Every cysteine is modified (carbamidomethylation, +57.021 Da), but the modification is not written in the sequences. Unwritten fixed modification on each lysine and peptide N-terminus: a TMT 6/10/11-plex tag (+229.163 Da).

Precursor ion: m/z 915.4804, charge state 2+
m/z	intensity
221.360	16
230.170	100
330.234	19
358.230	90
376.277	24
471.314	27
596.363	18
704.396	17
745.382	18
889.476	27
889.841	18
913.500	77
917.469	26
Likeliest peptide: QLCTGQPGYGYK
Posterior probability: 90%
Calculated mass: 1828.9548 Da
Mass error: -4.6 ppm
Matched intensity: 85%
Backbone bonds with an ion: 5 of 11
Protein match: Peptidyl-prolyl cis-trans isomerase (ppiaa, A0A8M1PHT1)
Protein positions: 38-49
Species: Danio rerio
Neutral mass: 1828.946 Da
Matched peaks: 230.170 = whole tag, 358.230 = b1, 913.500 = y6, 471.314 = b2, 889.476 = a6, 917.469 = b6, 376.277 = y1, 330.234 = a1, 596.363 = y3

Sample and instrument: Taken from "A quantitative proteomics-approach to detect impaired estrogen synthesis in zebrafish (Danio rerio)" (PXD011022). The sample originates from Danio rerio. Sample details: material: testis; time: 21 days exposure. enzyme=trypsin. Run on Q Exactive.